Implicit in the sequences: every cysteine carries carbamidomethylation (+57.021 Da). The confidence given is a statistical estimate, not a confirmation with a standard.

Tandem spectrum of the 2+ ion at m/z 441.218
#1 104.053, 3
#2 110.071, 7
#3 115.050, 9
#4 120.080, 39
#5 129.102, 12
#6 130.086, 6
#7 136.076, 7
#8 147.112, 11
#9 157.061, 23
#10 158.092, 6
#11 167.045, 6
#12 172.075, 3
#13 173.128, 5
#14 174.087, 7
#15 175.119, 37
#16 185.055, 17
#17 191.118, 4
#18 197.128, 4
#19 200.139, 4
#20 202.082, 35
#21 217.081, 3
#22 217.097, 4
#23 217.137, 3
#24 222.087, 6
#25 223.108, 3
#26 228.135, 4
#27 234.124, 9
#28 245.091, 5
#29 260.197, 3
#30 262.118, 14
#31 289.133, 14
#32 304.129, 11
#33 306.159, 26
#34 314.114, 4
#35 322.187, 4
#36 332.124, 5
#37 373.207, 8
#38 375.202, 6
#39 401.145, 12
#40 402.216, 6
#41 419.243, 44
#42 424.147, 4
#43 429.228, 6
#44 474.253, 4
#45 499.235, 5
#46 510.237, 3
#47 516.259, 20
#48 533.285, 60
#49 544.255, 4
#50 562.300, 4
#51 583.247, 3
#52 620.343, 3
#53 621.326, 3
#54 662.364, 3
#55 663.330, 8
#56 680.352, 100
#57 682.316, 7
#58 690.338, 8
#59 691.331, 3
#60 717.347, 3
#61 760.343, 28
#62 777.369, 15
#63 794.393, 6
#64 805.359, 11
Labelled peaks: [(680.35, "y5"), (533.29, "y4"), (419.24, "y3"), (120.08, "immonium F"), (175.12, "y1"), (202.08, "b2"), (306.16, "y2"), (516.26, "y4-NH3"), (185.06, "b2-NH3"), (777.37, "y6-NH3"), (262.12, "internal-NF"), (289.13, "y2-NH3"), (234.12, "internal-NF-CO"), (663.33, "y5-NH3"), (174.09, "a2"), (375.20, "internal-FNL"), (402.22, "y3-NH3"), (794.39, "y6"), (158.09, "y1-NH3"), (332.12, "b3-NH3"), (228.14, "internal-NL"), (200.14, "internal-NL-CO"), (104.05, "immonium M")]
Potential peptides: {"SNFNLMR": 0.99}
PTMs: none | Calculated monoisotopic mass: 880.4225 Da | Bonds covered: 6 of 6 | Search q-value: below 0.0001

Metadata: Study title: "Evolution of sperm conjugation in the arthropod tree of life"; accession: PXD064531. Recorded for this sample: organism: Cuerna striata; material: spermatostyles (pooled from several males); extract: SDS-PAGE gel slice, in-gel tryptic digest; fraction: gel slice 2. The proteins underwent trypsin digestion. MS/MS acquired on Orbitrap Fusion Lumos.